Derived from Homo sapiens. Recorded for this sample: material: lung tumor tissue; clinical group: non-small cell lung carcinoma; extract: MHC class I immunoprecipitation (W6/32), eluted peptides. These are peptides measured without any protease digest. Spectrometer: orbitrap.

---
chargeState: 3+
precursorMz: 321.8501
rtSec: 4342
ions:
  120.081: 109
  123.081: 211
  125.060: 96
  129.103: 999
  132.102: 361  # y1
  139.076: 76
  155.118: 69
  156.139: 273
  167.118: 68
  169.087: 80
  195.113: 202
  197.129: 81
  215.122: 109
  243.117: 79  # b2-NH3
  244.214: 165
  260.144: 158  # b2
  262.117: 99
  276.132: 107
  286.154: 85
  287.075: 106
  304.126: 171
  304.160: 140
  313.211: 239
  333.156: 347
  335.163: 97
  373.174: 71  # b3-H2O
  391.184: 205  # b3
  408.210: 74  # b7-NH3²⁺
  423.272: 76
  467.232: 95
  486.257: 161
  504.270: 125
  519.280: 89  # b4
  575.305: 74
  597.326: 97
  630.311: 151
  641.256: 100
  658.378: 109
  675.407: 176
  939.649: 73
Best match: KMMKIAEI
Assignment confidence: 98%
Modified residues: none | Calculated monoisotopic mass: 962.5293 Da | Error: -0.9 ppm | Share of listed intensity explained: 17% | Bond coverage: 4 of 7 | Observed mass: 962.528 Da | Order not shown by the fragments: K1-M2, I5-E7